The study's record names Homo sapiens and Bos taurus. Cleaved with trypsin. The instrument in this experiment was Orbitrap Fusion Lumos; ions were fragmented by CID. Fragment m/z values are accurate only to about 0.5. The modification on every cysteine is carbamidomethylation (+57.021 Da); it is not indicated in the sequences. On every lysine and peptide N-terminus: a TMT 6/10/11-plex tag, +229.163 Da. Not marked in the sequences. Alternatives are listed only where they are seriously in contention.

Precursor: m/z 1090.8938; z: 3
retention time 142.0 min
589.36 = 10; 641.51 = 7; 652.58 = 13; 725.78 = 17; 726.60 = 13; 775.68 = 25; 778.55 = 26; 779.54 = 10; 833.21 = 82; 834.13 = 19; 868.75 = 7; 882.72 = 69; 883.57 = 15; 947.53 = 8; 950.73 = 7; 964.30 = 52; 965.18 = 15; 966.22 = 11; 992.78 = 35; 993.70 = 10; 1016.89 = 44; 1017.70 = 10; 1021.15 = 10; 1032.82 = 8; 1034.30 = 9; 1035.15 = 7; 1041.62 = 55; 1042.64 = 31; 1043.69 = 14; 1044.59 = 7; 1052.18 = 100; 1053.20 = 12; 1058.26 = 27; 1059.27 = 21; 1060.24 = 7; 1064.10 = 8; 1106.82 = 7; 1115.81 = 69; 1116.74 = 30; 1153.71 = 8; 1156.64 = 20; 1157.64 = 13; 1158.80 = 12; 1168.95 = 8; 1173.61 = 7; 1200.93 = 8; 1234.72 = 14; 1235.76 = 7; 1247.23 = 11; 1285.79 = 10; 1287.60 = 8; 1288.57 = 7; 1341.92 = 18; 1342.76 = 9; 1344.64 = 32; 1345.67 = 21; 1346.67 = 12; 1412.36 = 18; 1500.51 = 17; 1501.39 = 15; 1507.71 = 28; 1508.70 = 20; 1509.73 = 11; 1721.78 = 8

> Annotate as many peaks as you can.
y5 (589.36), y9 (1041.62), y10 (1156.64), y11 (1287.60), y12 (1344.64), y13 (1507.71), y15 (1721.78), y21 2+ (1247.23), b4 (641.51), b5 (778.55), b9 2+ (652.58), b11 2+ (775.68), b12 2+ (833.21), b13 2+ (882.72), b14 2+ (964.30), b15 2+ (992.78), b16 2+ (1058.26), b17 2+ (1115.81), b21 2+ (1341.92), b24 2+ (1500.51), b17-H2O 2+ (1106.82), b5 M+1 (779.54), y9 M+1 (1042.64), y11 M+1 (1288.57), y12 M+1 (1345.67), y13 M+1 (1508.70)

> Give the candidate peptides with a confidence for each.
QLGLHPNWQFVDVYGMDPELLSMVPR (99%)